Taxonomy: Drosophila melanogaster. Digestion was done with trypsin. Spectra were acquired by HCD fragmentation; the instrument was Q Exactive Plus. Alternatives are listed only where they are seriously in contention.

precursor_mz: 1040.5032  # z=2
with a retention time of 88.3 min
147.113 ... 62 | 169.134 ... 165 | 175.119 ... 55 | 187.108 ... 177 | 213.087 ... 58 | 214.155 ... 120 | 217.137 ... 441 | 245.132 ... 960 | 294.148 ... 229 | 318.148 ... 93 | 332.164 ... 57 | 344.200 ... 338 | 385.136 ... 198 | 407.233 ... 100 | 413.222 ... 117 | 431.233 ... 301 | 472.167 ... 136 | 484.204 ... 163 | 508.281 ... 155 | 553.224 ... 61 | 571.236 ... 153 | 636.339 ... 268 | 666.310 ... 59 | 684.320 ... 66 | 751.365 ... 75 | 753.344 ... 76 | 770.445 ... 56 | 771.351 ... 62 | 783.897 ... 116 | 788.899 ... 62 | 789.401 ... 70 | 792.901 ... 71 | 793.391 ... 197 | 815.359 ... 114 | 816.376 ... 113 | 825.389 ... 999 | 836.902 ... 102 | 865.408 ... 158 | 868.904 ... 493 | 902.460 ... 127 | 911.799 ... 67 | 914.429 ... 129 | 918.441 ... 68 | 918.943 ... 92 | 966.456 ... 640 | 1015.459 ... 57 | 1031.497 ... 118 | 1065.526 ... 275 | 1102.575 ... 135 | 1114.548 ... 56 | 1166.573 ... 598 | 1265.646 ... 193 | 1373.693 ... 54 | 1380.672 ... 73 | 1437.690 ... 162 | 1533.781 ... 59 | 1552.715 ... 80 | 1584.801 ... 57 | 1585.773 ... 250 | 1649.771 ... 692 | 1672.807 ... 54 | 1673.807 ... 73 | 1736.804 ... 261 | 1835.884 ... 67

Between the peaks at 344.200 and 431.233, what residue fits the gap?
The spacing comes out at 87.033. That corresponds to serine (S), residue mass 87.032.

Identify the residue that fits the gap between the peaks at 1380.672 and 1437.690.
Peak-to-peak difference 57.018; matches glycine (G), residue mass 57.021.

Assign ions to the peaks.
147.113 [y1] | 294.148 [y2] | 407.233 [y3] | 508.281 [y4] | 636.339 [y6] | 751.365 [y7] | 865.408 [y8] | 966.456 [y9] | 1065.526 [y10] | 1166.573 [y11] | 1265.646 [y12] | 1380.672 [y13] | 1437.690 [y14] | 1552.715 [y15] | 1649.771 [y16] | 825.389 [y16^2] | 1736.804 [y17] | 868.904 [y17^2] | 1835.884 [y18] | 918.441 [y18^2] | 245.132 [b2] | 344.200 [b3] | 431.233 [b4] | 815.359 [b8] | 914.429 [b9] | 1114.548 [b11] | 902.460 [y9-CH4SO] | 1102.575 [y11-CH4SO] | 1373.693 [y14-CH4SO] | 1585.773 [y16-CH4SO] | 793.391 [y16-CH4SO^2] | 816.376 [y16-H2O^2] | 1672.807 [y17-CH4SO] | 836.902 [y17-CH4SO^2] | 413.222 [b4-H2O] | 217.137 [a2] | 1031.497 [p-H2O^2] | 187.108 [internal-VS] | 213.087 [internal-PD] | 318.148 [internal-MVS] | 385.136 [internal-PDGD] | 484.204 [internal-PDGDV] | 918.943 [y18^2 iso1] | 1673.807 [y17-CH4SO iso1]

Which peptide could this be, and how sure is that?
IMVSPDGDVTVTNDGATIM(ox)K
Match confidence: 99%